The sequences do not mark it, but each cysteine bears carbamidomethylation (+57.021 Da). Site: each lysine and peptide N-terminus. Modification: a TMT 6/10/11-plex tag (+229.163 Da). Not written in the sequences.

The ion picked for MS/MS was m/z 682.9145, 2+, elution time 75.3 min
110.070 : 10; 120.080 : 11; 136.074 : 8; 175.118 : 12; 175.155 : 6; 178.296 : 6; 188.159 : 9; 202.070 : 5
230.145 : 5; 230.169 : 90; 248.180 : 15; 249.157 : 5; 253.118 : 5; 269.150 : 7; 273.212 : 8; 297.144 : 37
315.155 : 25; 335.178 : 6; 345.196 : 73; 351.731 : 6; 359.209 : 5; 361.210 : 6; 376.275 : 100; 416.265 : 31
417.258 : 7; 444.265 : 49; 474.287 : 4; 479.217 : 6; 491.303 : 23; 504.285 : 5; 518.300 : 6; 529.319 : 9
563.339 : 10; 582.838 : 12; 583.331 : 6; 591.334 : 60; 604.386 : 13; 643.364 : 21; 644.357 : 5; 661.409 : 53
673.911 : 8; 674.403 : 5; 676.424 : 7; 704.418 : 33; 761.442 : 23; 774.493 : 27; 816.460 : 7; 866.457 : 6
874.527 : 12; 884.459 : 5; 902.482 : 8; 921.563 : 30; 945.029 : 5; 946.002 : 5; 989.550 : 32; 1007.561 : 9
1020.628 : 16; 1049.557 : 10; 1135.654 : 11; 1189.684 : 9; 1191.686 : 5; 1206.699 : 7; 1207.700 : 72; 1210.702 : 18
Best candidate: DVFGLLDK (tentative, 50%) or DVFGLDLK (speculative, 15%) or DVFLGDLK (speculative, 5%) or another sequence or form (speculative, 30%)
Matched peaks, assuming the first: immonium F 120.080, cleaved tag 230.169, b1+ 345.196, y1+ 376.275, b2+ 444.265, y2+ 491.303, a3+ 563.339, b3+ 591.334, y3+ 604.386, prec-H2O++ 673.911, prec-NH3++ 674.403, b5+ 761.442, y5+ 774.493, b6+ 874.527, y6+ 921.563, b7+ 989.550, y7+ 1020.628

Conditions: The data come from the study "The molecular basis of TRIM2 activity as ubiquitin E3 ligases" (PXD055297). The study covers Homo sapiens and Mus musculus. Experimental condition: method: TMT isobaric labelling, high pH reversed-phase fractionation, nanoLC-MS/MS DDA; fraction: fraction 3. Cleaved with trypsin. Note that fragmentation was by HCD.